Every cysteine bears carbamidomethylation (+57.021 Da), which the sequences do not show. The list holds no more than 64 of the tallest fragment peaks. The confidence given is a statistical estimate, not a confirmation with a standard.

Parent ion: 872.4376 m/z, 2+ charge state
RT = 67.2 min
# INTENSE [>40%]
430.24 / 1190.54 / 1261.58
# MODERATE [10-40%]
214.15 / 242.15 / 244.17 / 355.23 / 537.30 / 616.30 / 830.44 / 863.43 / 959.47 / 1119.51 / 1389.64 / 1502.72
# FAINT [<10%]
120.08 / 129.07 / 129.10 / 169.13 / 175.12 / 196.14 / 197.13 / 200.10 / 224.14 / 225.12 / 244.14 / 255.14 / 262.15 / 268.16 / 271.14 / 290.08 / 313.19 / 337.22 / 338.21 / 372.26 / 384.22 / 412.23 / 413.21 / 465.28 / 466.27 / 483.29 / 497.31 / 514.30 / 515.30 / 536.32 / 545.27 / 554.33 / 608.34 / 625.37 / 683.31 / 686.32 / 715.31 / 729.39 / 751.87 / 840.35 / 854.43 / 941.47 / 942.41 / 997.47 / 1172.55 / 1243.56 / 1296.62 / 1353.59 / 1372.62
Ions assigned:
mz,ion
175.12,y1 +R
262.15,y2 +S
430.24,y4 +PA
545.27,y5 +D
616.30,y6 +A
729.39,y7 +L
830.44,y8 +T
959.47,y9 +E
1119.51,y10 +C
1190.54,y11 +A
1261.58,y12 +A
1389.64,y13 +Q
1502.72,y14 +L
751.87,y14 2+
242.15,b2 +QI
355.23,b3 +L
483.29,b4 +Q
554.33,b5 +A
625.37,b6 +A
244.14,y2-H2O
412.23,y4-H2O
413.21,y4-NH3
941.47,y9-H2O
1243.56,y12-H2O
1372.62,y13-NH3
686.32,y13-H2O 2+
224.14,b2-H2O
225.12,b2-NH3
337.22,b3-H2O
338.21,b3-NH3
465.28,b4-H2O
466.27,b4-NH3
536.32,b5-H2O
537.30,b5-NH3
608.34,b6-NH3
997.47,b9-H2O
1296.62,b12-H2O
214.15,a2
863.43,precursor-H2O 2+
200.10,int(QA)
271.14,int(QAA)
290.08,int(CE)
313.19,int(LQA)
384.22,int(LQAA)
Best candidate: QILQAACETLADPASR [0.99]
Error: -0.9 ppm
Matched intensity: 91%
Bonds covered: 13 of 15
Protein: ARC6 IMS domain-containing protein (KIW84_060142, A0A9D4W021)
Location: 132-147

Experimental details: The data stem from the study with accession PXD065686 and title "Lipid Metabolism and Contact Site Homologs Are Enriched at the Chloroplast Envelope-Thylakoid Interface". The biological material was derived from Lathyrus oleraceus. Conditions of this sample: material: chloroplast membrane fraction; extract: sucrose gradient membrane fraction, in-gel tryptic digest. Proteins were digested with trypsin. MS/MS acquired on Orbitrap Eclipse.